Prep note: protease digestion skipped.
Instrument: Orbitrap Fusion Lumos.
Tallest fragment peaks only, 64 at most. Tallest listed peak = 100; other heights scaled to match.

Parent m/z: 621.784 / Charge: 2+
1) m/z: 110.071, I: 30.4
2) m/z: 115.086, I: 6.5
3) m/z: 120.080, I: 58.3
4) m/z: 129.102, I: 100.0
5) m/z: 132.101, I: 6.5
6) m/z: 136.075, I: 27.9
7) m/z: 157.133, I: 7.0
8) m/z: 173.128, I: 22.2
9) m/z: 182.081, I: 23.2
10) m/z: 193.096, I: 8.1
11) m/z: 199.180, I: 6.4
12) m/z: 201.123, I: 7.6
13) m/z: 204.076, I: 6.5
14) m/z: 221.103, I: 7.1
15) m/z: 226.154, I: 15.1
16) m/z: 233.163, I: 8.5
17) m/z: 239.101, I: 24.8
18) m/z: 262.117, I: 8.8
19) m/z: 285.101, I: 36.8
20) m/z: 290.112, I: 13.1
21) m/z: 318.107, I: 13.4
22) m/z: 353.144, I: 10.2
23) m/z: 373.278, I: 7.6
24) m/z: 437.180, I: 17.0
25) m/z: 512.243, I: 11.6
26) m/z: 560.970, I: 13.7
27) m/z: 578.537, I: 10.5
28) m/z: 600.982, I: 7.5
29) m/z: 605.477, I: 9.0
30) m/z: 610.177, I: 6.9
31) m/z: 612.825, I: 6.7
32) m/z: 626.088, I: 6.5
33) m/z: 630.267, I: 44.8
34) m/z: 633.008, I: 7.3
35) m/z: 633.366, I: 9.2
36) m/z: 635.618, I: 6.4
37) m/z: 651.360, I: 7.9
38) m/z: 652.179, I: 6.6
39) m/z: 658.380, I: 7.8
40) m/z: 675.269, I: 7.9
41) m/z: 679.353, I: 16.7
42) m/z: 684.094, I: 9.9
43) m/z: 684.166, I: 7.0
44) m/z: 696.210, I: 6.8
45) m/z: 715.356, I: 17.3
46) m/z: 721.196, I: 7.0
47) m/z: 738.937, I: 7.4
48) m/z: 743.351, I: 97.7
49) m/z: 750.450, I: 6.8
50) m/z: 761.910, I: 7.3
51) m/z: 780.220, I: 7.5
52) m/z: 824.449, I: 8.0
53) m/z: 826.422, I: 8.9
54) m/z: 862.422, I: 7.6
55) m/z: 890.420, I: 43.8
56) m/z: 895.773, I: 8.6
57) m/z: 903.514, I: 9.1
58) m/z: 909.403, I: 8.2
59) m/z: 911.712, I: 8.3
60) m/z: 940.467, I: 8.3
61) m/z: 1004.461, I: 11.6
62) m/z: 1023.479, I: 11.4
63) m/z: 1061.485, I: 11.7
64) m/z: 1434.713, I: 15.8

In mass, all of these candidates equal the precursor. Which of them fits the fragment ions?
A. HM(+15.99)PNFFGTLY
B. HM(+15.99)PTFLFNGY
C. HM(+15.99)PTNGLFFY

Answer: B (HM(+15.99)PTFLFNGY).

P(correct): 99%
Identified fragments:
- b(6), 743.351
- immonium F, 120.080
- b(5), 630.267
- b(7), 890.420
- b(2), 285.101
- immonium H, 110.071
- immonium Y, 136.075
- y(2), 239.101
- y(1), 182.081
- a(6), 715.356
- b(6)-CH4SO, 679.353
- b(9), 1061.485
- b(8), 1004.461
- y(3), 353.144
- b(7)-CH4SO, 826.422
- int. FN, 262.117
- b(8)-CH4SO, 940.467
- a(7), 862.422
- b(2)-CH4SO, 221.103